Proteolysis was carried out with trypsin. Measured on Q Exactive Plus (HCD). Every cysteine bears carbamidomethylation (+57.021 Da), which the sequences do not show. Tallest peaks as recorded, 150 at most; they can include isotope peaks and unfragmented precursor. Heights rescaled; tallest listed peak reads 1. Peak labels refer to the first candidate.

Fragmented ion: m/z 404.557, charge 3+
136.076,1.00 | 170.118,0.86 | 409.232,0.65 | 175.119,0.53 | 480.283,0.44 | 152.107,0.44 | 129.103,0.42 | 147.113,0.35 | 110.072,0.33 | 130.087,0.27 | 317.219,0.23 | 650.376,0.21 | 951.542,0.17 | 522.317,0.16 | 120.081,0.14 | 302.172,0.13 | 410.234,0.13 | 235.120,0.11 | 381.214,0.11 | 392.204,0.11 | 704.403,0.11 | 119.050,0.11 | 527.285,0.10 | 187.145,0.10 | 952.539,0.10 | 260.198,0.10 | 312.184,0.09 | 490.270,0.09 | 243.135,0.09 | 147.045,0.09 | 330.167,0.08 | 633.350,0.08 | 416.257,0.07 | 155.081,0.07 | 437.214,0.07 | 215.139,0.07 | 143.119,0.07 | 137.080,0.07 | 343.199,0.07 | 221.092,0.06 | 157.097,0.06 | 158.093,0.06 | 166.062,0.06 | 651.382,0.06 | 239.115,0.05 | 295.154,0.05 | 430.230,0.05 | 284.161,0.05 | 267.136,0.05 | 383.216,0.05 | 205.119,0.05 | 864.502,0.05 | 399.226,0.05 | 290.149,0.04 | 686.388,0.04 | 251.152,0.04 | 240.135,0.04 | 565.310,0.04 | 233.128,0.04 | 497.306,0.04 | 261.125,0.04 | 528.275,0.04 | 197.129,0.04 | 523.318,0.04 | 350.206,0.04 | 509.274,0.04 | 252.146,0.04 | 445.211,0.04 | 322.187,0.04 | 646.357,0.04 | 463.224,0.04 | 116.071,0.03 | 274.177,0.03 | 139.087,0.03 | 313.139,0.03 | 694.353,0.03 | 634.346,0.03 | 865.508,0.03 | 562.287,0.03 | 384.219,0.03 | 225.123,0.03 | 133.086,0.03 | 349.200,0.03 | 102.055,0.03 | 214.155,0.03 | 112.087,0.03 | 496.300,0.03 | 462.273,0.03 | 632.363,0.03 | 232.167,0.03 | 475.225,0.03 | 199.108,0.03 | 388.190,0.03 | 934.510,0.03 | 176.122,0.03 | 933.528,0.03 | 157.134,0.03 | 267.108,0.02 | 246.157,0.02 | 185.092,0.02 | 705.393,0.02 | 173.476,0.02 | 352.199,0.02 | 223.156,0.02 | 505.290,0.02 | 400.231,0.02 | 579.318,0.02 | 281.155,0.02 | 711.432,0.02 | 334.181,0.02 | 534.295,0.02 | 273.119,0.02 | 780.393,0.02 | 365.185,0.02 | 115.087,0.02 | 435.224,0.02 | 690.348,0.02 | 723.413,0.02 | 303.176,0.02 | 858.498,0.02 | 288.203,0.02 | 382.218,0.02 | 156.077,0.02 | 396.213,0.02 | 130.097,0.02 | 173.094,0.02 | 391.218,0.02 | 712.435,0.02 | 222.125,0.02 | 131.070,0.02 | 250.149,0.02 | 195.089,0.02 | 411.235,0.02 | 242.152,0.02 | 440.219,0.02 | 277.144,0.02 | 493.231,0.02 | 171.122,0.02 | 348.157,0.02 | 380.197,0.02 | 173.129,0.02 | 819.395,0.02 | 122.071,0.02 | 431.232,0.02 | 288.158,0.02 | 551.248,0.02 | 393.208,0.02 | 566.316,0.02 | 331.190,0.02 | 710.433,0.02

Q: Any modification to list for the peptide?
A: Yes, this peptide has hydroxyisobutyrylation on K4.

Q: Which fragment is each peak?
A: y1 +R 175.119, y3 +PH 409.232, y3^2+ 205.119, y4 +L 522.317, y5 +Q 650.376, y6 +K(+86.04) 864.502, y7 +S 951.542, y8^3+ +P 350.206, b2 +YP 261.125, b3 +S 348.157, b4 +K(+86.04) 562.287, b5 +Q 690.348, y1-NH3 158.093, y2-NH3 295.154, y3-H2O 391.218, y3-NH3 392.204, y4-NH3 505.290, y5-NH3 633.350, y7-H2O 933.528, y7-NH3 934.510, a2 233.128, a4 534.295, int(PSK(+86.04)-H2O) 381.214, int(PSK(+86.04)) 399.226, int(SK(+86.04)Q) 430.230, int(PSK(+86.04)Q) 527.285, Imm-H 110.072, Imm-R-NH3 112.087, Imm-Y 136.076, Imm-Y isotope 137.080, y1 isotope 176.122, int(PSK(+86.04)-H2O) isotope 382.218, y3-NH3 isotope 393.208, int(PSK(+86.04)) isotope 400.231, y3 isotope 410.234, y3 2nd isotope 411.235, int(SK(+86.04)Q) isotope 431.232, y4 isotope 523.318, y5 isotope 651.382, y6 isotope 865.508, y7 isotope 952.539

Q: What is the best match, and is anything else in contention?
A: YPSK(+86.04)QLPHR
Chance of being right: 90%